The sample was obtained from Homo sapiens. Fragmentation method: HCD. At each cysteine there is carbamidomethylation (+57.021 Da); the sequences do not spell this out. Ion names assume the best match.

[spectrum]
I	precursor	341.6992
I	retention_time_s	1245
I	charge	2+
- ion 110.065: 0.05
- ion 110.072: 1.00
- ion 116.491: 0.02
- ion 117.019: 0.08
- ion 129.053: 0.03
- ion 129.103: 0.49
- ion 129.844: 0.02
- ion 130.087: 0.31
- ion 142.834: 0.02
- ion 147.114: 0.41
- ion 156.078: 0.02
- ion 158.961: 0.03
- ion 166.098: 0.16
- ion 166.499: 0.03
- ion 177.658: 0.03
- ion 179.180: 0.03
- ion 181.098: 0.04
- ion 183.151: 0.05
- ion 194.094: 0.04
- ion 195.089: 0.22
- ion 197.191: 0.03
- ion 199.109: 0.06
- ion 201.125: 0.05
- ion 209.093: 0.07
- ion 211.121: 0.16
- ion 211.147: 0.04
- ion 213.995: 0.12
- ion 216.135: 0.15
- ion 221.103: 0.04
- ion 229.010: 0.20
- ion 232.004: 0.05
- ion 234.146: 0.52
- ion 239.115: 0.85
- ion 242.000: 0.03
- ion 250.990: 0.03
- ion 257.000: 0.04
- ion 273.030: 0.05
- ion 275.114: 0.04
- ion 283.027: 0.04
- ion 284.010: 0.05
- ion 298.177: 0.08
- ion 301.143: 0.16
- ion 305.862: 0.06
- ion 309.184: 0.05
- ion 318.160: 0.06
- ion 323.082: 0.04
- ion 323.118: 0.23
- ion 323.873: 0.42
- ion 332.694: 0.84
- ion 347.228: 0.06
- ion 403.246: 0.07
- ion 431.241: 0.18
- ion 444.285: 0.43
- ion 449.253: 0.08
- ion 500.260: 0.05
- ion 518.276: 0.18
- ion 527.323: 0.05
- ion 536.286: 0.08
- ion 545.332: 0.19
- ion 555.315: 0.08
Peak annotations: 147.114 y1, 234.146 y2, 347.228 y3, 444.285 y4, 545.332 y5, 239.115 b2, 449.253 b4, 536.286 b5, 129.103 y1-H2O, 130.087 y1-NH3, 216.135 y2-H2O, 527.323 y5-H2O, 221.103 b2-H2O, 318.160 b3-H2O, 431.241 b4-H2O, 518.276 b5-H2O, 211.121 a2, 332.694 parent-H2O++, 181.098 TP-H2O internal, 183.151 PL-CO internal, 199.109 TP internal, 201.125 LS internal, 211.147 PL internal, 298.177 PLS internal, 110.072 immonium H
Top hit: HTPLSK [95%]
Modifications: none | Chemical formula: C30H51N9O9 | Calculated monoisotopic mass: 681.3810 Da | Bonds covered: 5 of 5 | Measured neutral mass: 681.384 Da | Residues whose order the peaks leave open: none